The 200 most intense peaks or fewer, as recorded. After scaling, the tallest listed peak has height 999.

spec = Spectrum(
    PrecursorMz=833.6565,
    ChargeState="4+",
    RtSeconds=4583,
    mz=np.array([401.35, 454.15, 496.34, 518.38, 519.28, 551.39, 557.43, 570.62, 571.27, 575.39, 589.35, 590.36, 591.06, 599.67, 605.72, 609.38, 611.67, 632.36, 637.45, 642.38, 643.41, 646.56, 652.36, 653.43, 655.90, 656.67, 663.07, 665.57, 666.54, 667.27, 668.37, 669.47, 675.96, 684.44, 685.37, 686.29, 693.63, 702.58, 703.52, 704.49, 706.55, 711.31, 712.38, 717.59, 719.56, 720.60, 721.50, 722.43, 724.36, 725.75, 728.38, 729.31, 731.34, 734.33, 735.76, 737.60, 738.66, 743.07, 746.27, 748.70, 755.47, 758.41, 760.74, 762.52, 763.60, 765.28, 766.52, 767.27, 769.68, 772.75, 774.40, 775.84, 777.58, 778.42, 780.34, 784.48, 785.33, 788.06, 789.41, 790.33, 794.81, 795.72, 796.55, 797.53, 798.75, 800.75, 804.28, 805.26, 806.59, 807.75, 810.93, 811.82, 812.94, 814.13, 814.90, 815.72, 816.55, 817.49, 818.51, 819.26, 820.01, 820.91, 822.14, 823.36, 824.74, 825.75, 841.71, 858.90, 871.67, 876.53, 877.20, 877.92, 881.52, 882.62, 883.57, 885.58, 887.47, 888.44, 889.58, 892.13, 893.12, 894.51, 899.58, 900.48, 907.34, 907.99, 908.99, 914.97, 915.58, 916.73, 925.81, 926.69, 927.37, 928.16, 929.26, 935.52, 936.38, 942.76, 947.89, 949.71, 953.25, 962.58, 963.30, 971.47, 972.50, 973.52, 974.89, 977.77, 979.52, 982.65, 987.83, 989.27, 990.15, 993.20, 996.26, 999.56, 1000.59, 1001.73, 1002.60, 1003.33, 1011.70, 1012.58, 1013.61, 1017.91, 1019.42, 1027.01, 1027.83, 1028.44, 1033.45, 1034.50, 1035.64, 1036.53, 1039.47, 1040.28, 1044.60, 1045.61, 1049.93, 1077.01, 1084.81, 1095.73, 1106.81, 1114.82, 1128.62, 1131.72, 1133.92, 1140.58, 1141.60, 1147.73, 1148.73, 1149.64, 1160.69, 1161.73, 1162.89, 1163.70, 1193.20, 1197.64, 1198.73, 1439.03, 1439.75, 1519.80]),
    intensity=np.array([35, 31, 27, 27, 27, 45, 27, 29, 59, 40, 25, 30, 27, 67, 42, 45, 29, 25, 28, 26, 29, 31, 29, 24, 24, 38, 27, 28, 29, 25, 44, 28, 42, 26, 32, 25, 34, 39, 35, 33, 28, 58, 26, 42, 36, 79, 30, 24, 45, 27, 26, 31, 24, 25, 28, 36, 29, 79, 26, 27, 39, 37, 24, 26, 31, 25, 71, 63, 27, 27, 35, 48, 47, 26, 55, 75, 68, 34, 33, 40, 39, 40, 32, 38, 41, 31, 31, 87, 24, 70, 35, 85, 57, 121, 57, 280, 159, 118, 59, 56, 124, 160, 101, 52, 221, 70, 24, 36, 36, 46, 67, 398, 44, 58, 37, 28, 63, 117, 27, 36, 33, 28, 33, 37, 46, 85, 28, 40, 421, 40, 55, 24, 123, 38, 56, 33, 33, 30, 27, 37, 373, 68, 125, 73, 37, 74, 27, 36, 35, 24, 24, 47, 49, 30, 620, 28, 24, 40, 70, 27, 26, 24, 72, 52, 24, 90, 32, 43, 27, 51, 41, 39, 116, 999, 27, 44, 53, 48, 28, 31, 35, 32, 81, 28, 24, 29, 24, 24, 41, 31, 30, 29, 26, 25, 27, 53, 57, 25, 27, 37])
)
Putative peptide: SQMELLDAFAHFQYPNEIGPGVYDIHSPR
Assignment confidence: 99%
Other candidates: none found
Elemental formula: C151H219N39O45S
Mass error: +6.0 ppm
Protein: 5-methyltetrahydropteroyltriglutamate--homocysteine methyltransferase (metE, A0A1E7YXM6)
Measured neutral mass: 3330.597 Da
Order not fixed by the main ion series: S1-Q2, D7-A8, F9-N16, E17-I18, G19-V22, H26-R29
Annotated peaks: y4 = 496.34, b5 = 589.35, y5 = 609.38, y6 = 724.36, y21^3 = 815.72, y23^3 = 877.92, y7 = 887.47, b8 = 888.44, b8 isotope = 889.58, y24^3 = 915.58, y25^3 = 953.25, y26^3 = 996.26, y27^3 = 1039.47, y11 = 1197.64, y13 = 1439.75

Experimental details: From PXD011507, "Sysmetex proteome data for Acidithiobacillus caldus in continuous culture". The sample was taken from Acidithiobacillus caldus. Conditions of this sample: strain: DSM 8584; genome: GCF_000175575.2; setting: axenic continuous culture, 38 °C; medium: Mackintosh basal salt medium with 5 mM potassium tetrathionate, pH 2.0. For digestion, trypsin was used. How were the spectra acquired? On LTQ Orbitrap Elite, using CID. Fragment masses are of low resolution, good to about 0.5 m/z.